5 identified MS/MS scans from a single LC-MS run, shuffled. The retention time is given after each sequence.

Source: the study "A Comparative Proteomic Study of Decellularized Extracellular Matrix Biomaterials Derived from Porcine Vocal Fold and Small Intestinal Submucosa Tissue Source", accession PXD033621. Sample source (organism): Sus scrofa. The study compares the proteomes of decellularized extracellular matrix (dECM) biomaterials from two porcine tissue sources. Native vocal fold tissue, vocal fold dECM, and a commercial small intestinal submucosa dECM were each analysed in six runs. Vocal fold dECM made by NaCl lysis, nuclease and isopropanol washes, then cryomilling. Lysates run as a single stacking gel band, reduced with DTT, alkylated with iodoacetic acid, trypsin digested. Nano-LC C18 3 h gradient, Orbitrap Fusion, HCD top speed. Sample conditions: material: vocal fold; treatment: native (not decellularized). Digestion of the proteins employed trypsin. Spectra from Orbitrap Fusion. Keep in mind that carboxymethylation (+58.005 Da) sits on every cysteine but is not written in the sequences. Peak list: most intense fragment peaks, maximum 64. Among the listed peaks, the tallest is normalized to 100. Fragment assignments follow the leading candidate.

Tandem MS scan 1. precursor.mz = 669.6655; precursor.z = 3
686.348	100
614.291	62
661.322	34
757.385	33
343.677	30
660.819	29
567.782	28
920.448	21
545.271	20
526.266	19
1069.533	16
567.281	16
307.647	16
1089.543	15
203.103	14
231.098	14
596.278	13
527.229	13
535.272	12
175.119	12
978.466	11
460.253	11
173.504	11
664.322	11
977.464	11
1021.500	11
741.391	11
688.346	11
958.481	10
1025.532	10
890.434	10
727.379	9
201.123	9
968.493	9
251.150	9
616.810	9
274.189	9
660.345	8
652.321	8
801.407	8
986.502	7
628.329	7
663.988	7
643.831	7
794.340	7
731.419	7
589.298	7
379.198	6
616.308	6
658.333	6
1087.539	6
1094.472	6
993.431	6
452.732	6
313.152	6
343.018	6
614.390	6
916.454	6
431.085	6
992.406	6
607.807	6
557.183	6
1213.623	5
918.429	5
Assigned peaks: 175.119: y1 | 274.189: y2 | 460.253: y4 | 589.298: y5 | 686.348: y6 | 343.677: y6²⁺ | 757.385: y7 | 379.198: y7²⁺ | 920.448: y8 | 1021.500: y9 | 251.150: b2 | 741.391: b6 | 986.502: b9 | 1087.539: b10 | 661.322: b12²⁺ | 968.493: b9-H2O | 1069.533: b10-H2O | 535.272: b10-H2O²⁺ | 616.810: b11-H2O²⁺ | 652.321: b12-H2O²⁺ | 663.988: prec-NH3³⁺ | 201.123: internal IS | 203.103: internal TT | 664.322: prec-NH3³⁺ M+1
Top candidate: LHEFTISGTTYAPEGEVR
P(correct): 0.99
Recorded at 61.2 min

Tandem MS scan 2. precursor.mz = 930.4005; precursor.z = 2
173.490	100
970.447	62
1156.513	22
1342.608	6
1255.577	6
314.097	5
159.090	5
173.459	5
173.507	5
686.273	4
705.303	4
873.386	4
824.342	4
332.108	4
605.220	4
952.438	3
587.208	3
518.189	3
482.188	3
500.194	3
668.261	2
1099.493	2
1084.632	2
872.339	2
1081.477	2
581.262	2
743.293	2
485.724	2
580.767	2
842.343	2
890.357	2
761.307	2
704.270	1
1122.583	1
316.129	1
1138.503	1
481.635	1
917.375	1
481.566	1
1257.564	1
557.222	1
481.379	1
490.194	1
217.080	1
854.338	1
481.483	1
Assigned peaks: 705.303: y6 | 873.386: y8 | 970.447: y9 | 485.724: y9²⁺ | 1099.493: y10 | 1156.513: y11 | 1255.577: y12 | 1342.608: y13 | 332.108: b3 | 518.189: b4 | 605.220: b5 | 761.307: b7 | 890.357: b8 | 952.438: y9-H2O | 1081.477: y10-H2O | 1138.503: y11-H2O | 314.097: b3-H2O | 587.208: b5-H2O | 686.273: b6-H2O | 743.293: b7-H2O | 872.339: b8-H2O | 490.194: a4 | 217.080: internal SE | 316.129: internal EW | 159.090: Imm-W
Top candidate: DSEWSVGEPPAGEEQDK
P(correct): 0.99
Recorded at 52.7 min

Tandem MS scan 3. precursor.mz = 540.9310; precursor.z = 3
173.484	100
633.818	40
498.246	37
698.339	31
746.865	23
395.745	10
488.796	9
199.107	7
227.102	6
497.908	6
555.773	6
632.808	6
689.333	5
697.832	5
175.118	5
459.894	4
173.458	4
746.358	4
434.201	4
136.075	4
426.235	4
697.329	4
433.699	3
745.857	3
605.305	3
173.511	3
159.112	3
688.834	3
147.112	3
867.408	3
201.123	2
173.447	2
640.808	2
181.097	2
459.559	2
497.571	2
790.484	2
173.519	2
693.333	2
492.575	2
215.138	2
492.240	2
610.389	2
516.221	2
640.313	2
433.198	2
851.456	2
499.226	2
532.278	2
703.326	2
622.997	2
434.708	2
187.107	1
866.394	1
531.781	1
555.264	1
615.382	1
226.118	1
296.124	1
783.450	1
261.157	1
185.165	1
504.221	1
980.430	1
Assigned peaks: 175.118: y1 | 434.708: y6²⁺ | 499.226: y7²⁺ | 555.773: y8²⁺ | 605.305: y9²⁺ | 633.818: y10²⁺ | 698.339: y11²⁺ | 746.865: y12²⁺ | 498.246: y12³⁺ | 226.118: b3 | 980.430: y7-NH3 | 689.333: y11-H2O²⁺ | 136.075: Imm-Y
Top candidate: GAPEGVIERCNYVR
P(correct): 0.99
Recorded at 39.7 min

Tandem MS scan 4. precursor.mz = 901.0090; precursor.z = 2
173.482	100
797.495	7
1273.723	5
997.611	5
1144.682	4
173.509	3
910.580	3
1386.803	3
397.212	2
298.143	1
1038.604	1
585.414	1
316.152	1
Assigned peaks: 585.414: y5 | 797.495: y7 | 910.580: y8 | 997.611: y9 | 1144.682: y10 | 1273.723: y11 | 1386.803: y12 | 316.152: b3 | 298.143: b3-H2O | 397.212: b4-H2O
Top candidate: LDSVIEFSIPDALLIR
P(correct): 0.99
Recorded at 138.1 min

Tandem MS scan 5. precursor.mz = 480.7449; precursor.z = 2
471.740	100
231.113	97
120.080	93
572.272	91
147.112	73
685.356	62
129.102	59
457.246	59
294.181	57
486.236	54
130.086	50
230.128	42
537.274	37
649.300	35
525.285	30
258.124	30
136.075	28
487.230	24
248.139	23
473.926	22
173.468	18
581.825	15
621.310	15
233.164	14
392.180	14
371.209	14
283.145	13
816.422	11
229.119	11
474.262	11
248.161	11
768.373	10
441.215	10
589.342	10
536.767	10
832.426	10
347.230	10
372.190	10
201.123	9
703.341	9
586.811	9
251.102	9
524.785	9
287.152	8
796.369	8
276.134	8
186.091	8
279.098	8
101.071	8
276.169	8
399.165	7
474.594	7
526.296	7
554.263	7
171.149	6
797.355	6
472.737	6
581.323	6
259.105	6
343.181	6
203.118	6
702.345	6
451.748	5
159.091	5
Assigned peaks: 147.112: y1 | 294.181: y2 | 457.246: y3 | 572.272: y4 | 685.356: y5 | 343.181: y5²⁺ | 832.426: y6 | 276.134: b2 | 129.102: y1-H2O | 130.086: y1-NH3 | 276.169: y2-H2O | 554.263: y4-H2O | 258.124: b2-H2O | 259.105: b2-NH3 | 371.209: b3-H2O | 372.190: b3-NH3 | 486.236: b4-H2O | 649.300: b5-H2O | 796.369: b6-H2O | 797.355: b6-NH3 | 101.071: a1 | 248.139: a2 | 471.740: prec-H2O²⁺ | 201.123: internal LD-CO | 229.119: internal LD | 251.102: internal DY-CO | 279.098: internal DY | 392.180: internal LDY | 120.080: Imm-F | 136.075: Imm-Y
Top candidate: QFLDYFK
P(correct): 0.99
Recorded at 85.0 min